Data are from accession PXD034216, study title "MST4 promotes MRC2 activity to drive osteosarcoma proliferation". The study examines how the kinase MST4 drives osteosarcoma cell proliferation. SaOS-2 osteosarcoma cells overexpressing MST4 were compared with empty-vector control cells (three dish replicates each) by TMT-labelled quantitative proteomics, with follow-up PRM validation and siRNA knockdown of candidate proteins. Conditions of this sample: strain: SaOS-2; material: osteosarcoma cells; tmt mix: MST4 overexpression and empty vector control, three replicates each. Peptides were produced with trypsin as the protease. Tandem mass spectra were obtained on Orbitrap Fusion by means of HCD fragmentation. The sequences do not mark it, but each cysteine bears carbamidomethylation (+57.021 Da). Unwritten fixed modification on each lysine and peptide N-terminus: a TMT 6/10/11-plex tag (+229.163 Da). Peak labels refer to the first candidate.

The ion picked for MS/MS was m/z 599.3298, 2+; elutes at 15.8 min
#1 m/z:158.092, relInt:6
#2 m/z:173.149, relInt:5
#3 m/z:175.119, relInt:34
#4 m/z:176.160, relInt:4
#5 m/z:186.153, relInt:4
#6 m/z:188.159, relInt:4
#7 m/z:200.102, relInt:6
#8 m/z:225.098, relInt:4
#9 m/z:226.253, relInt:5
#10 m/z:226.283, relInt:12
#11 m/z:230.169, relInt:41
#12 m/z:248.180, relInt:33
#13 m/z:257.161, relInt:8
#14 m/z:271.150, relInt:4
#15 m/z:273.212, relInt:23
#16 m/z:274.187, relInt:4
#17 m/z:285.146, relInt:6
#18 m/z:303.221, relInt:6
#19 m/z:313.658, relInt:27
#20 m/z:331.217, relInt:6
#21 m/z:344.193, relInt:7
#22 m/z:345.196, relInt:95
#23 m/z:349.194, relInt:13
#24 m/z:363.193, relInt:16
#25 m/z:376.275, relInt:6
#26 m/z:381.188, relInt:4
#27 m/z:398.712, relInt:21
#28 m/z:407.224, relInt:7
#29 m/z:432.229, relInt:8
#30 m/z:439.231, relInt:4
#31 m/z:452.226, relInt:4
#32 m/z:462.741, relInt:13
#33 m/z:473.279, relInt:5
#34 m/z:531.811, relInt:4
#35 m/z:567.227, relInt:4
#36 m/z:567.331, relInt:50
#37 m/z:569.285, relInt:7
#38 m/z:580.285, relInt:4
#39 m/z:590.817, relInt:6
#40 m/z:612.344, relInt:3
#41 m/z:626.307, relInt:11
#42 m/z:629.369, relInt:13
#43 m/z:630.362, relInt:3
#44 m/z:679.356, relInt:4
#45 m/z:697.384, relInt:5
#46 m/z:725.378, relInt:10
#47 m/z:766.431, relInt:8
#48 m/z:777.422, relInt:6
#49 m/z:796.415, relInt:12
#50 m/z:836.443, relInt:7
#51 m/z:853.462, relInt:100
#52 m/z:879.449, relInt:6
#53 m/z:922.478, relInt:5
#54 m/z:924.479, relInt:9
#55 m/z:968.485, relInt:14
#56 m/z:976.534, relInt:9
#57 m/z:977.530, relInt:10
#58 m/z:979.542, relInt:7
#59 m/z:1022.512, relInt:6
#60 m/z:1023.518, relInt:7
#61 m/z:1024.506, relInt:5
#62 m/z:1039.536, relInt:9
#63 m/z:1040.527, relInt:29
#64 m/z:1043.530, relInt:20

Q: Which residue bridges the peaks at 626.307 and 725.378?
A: A difference of 99.071 is observed; it matches valine (V), residue mass 99.068.

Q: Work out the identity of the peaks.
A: {"y1-NH3": 158.092, "y1": 175.119, "internal AQ": 200.102, "internal SH": 225.098, "intact tag": 230.169, "y2-NH3": 257.161, "y2": 274.187, "b4^2": 313.658, "b1": 345.196, "b5^2": 363.193, "internal SHGV": 381.188, "b6^2": 398.712, "b2": 432.229, "b7^2": 462.741, "y4": 473.279, "b3": 569.285, "precursor-NH3^2": 590.817, "y6-NH3": 612.344, "b4": 626.307, "y6": 629.369, "a5": 697.384, "b5": 725.378, "y7": 766.431, "b6": 796.415, "y8-NH3": 836.443, "y8": 853.462, "b7": 924.479}

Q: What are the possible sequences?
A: {"DSHGVAQVR": "99%"}